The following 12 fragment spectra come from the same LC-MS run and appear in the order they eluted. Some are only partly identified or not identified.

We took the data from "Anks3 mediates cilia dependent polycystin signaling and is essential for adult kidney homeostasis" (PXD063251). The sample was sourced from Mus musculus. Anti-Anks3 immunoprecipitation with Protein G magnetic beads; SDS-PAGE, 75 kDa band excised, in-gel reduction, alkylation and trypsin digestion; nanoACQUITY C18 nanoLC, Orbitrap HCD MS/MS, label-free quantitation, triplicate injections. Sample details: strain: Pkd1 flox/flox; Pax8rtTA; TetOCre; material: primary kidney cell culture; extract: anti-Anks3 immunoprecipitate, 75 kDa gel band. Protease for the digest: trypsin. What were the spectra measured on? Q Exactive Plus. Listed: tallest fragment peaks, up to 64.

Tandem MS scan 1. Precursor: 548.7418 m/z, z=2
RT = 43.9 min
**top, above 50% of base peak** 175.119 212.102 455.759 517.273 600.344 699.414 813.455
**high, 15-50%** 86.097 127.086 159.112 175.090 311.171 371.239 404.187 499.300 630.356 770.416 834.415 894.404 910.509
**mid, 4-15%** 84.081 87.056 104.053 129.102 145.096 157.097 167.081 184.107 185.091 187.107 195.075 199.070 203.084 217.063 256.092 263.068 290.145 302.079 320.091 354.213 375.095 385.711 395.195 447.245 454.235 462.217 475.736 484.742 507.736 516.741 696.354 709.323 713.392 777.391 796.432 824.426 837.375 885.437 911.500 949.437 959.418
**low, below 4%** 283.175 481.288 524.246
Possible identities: unknown
Several fragments fit a peptide of similar m/z: VSPNVTQPVR [z=2] - y1 175.12 | b2 187.11 | y3 371.24 | y4 499.30 | y5 600.34 | y6 699.41 | y7 813.46 | y8 910.51

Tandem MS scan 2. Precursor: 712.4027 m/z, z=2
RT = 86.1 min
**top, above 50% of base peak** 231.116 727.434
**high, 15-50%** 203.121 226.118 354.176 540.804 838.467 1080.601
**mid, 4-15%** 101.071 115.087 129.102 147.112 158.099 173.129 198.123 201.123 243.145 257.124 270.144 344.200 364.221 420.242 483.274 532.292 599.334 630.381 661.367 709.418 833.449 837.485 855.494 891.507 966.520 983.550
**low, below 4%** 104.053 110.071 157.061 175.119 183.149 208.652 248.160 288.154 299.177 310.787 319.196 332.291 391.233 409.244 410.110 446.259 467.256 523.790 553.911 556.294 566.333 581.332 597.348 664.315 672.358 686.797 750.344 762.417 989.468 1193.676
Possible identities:
1) MVIPQQPPLTATK, firm, 99%
Molecular formula: C64H110N16O18S
Precursor mass error: +0.3 ppm
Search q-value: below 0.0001
Taxon: Mus musculus
Explained peaks: y1 147.11 | y2 248.16 | y3 319.20 | y4 420.24 | y6 630.38 | y7 727.43 | y7++ 364.22 | y8 855.49 | y9 983.55 | y10 1080.60 | y10++ 540.80 | y11 1193.68 | y11++ 597.35 | b2 231.12 | b3 344.20 | y1-H2O 129.10 | y7-H2O 709.42 | y8-H2O 837.49 | y8-NH3 838.47 | y9-NH3 966.52 | y9-H2O++ 483.27 | y10-NH3++ 532.29 | a2 203.12 | PQ-CO internal 198.12 | PQ internal 226.12 | QQ internal 257.12 | PQQ internal 354.18 | PPLT internal 409.24 | PPLTAT internal 581.33 | PQQPPL internal 661.37 | imm(Q) 101.07 | imm(M) 104.05

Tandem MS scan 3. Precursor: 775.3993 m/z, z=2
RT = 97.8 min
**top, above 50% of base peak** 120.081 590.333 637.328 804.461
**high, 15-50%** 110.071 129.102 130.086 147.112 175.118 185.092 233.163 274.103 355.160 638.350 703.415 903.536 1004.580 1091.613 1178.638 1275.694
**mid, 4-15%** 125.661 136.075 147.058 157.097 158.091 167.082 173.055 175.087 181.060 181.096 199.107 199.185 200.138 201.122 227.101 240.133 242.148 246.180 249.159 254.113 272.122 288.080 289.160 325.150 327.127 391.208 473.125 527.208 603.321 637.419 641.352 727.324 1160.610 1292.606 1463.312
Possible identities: unassigned

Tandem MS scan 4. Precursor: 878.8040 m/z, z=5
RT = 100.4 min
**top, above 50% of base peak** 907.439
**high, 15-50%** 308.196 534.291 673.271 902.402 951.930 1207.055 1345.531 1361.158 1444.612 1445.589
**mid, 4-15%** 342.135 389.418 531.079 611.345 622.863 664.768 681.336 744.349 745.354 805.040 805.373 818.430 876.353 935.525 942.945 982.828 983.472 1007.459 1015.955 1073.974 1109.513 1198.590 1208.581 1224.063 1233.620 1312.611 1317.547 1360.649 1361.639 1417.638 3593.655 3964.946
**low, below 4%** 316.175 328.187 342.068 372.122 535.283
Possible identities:
1) (ac)-MDTSENRPENEVPEPPLPVADQVSNDERPEGGAEEEEKK, tentative, 60%
Explained peaks: y13++ 744.35 | y16++ 902.40 | y17++ 951.93 | y18++ 1015.96 | y22++ 1207.06 | y22+++ 805.04 | y25++ 1360.65 | y25+++ 907.44 | b7 876.35 | b11 1345.53 | b11++ 673.27 | b12 1444.61 | y17-H2O++ 942.95 | y18-NH3++ 1007.46 | b3-H2O 372.12 | PPL internal 308.20 | PEPPL internal 534.29 | y22+++ 13C 805.37 | y25++ 13C 1361.16

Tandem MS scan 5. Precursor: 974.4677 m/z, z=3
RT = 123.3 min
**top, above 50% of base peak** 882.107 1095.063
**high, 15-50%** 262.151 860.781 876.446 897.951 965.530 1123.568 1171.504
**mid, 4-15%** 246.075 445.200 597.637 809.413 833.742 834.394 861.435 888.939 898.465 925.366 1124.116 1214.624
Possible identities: unknown

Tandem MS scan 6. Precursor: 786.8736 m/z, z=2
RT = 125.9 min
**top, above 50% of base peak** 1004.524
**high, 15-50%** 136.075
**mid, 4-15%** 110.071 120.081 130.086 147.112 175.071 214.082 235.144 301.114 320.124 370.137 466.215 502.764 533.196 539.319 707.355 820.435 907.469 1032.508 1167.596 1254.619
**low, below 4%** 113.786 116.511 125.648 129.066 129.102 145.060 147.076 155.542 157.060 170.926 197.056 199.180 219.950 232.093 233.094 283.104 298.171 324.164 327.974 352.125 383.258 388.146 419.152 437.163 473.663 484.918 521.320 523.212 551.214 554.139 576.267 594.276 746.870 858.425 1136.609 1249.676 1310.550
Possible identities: no reliable match

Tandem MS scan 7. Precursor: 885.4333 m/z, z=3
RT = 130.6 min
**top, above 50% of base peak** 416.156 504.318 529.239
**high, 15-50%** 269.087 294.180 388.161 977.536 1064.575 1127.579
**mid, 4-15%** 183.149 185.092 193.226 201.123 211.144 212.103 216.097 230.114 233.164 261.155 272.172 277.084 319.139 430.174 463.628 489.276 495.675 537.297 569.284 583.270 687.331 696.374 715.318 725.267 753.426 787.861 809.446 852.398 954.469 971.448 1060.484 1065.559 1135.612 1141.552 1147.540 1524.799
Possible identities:
1) QTIM(ox)ETLEQGPM(ox)QASPNYVPIFK, good, 90%
Molecular formula: C117H184N28O38S2
Precursor mass error: +0.5 ppm
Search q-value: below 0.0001
Taxon: Mus musculus
Explained peaks: y2 294.18 | y4 504.32 | y8 977.54 | y8++ 489.28 | y9 1064.58 | y10 1135.61 | b2 230.11 | b10 1147.54 | b2-H2O 212.10 | QGPM(ox) internal 430.17

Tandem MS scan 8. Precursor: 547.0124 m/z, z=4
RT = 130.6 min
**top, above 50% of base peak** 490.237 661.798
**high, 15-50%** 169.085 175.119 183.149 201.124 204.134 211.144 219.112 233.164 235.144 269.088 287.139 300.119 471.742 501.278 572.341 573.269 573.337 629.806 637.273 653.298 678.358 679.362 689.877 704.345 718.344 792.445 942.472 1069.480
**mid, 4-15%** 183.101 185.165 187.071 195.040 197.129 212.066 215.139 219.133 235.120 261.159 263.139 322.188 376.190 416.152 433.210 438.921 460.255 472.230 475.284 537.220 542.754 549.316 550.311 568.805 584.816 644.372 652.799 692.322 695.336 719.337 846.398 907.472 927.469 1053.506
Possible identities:
1) ELM(ox)THHVHTYGLIM(ox)GGSNR, good, 90%
Molecular formula: C92H145N29O29S2
Precursor mass error: +0.0 ppm
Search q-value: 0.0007
Taxon: Mus musculus
Explained peaks: y1 175.12 | y3 376.19 | y4 433.21 | y5 490.24 | y6 637.27 | b11++ 661.80 | b12++ 718.34 | y5-H2O 472.23 | y6-CH4SO 573.27 | b7-H2O 846.40 | b11-H2O++ 652.80 | a2 215.14 | precursor-NH3++++ 542.75

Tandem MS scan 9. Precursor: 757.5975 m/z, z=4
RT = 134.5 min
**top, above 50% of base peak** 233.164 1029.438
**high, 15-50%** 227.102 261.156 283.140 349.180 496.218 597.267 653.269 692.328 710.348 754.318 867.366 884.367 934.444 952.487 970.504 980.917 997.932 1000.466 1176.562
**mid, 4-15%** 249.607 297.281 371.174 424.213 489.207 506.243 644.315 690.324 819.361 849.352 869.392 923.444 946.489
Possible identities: not identified

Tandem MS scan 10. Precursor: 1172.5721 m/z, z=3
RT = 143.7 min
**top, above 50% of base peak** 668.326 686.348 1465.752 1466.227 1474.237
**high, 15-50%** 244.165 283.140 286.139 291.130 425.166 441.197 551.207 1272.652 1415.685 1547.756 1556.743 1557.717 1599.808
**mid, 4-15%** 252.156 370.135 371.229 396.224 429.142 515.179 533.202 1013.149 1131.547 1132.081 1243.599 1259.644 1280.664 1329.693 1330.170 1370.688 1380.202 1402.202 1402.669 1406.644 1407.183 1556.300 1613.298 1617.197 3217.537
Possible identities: unknown

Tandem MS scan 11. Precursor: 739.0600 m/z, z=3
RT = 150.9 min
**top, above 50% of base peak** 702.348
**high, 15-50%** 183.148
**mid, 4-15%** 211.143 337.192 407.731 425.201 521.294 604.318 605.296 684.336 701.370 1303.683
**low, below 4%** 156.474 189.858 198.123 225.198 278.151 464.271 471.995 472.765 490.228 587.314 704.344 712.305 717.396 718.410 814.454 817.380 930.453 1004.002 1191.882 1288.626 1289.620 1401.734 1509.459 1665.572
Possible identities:
1) LPPIQQHILNMLDPPTEMK, good, 90%
Molecular formula: C99H163N25O28S2
Precursor mass error: +1.8 ppm
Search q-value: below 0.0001
Taxon: Mus musculus
Explained peaks: y2 278.15 | y5 605.30 | y6 702.35 | y7 817.38 | y8 930.45 | y11 1288.63 | y12 1401.73 | y12++ 701.37 | b2 211.14 | b7 814.45 | b7++ 407.73 | b8++ 464.27 | y4-H2O 490.23 | y6-H2O 684.34 | a2 183.15 | PPTE internal 425.20 | PIQQH internal 604.32 | y11 13C 1289.62

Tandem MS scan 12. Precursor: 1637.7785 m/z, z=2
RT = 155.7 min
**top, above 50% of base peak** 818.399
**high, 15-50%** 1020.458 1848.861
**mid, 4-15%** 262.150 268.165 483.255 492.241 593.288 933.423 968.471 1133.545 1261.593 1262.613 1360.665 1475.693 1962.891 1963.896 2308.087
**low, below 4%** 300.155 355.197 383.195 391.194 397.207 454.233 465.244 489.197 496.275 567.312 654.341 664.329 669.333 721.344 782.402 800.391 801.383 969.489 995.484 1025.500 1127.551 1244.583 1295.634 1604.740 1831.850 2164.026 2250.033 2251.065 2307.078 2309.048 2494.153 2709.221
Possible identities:
1) DALPVASQWGSSLNPFEDVQISDPGATTESR, firm, 99%
Molecular formula: C141H216N38O52
Precursor mass error: -0.0 ppm
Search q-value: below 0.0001
Taxon: Mus musculus
Explained peaks: y2 262.15 | y3 391.19 | y4 492.24 | y5 593.29 | y6 664.33 | y7 721.34 | y8 818.40 | y9 933.42 | y10 1020.46 | y11 1133.55 | y12 1261.59 | y13 1360.67 | y14 1475.69 | y15 1604.74 | y17 1848.86 | y18 1962.89 | y21 2250.03 | y22 2307.08 | b3 300.16 | b4 397.21 | b5 496.28 | b6 567.31 | b7 654.34 | b8 782.40 | b9 968.47 | b10 1025.50 | y8-H2O 800.39 | y8-NH3 801.38 | y12-NH3 1244.58 | y17-NH3 1831.85 | b13-NH3 1295.63 | PVA internal 268.17 | PVAS internal 355.20 | PVASQ internal 483.26 | PFED internal 489.20 | PVASQW internal 669.33 | y18 13C 1963.90 | y22 13C 2308.09